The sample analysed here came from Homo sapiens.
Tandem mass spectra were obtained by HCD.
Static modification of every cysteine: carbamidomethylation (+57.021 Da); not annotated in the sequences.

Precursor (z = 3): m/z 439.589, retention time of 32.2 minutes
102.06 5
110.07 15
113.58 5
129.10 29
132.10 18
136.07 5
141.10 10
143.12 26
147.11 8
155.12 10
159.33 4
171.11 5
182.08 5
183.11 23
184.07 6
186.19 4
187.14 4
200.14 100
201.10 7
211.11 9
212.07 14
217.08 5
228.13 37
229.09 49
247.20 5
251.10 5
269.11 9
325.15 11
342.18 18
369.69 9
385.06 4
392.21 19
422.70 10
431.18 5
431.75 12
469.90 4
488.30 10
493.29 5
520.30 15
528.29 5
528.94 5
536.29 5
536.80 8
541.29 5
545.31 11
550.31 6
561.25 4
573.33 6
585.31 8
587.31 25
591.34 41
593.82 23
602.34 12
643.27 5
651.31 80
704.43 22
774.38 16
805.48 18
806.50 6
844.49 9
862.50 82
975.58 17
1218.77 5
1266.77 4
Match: INNLGTIAKSGTK
Confidence: 99%
PTMs: none
Chemical formula: C56H101N17O19
Monoisotopic mass: 1315.7460 Da
Explained intensity: 62%
Bond coverage: 10 of 12
Order not shown by the fragments: S10-T12
Fragment ions: 200.14 [a2] | 862.50 [y9] | 229.09 [internal NN] | 591.34 [y6] | 228.13 [b2] | 129.10 [y1-H2O] | 143.12 [internal LG-CO] | 593.82 [y12-NH3++] | 704.43 [y7] | 392.21 [y4] | 342.18 [b3] | 805.48 [y8] | 975.58 [y10] | 520.30 [y5] | 431.75 [y9++] | 602.34 [y12++] | 545.31 [y11++] | 325.15 [b3-NH3] | 488.30 [y10++] | 211.11 [b2-NH3] | 844.49 [y9-H2O] | 147.11 [y1] | 536.80 [y11-NH3++] | 201.10 [internal NN-CO] | 573.33 [y6-H2O] | 171.11 [internal LG]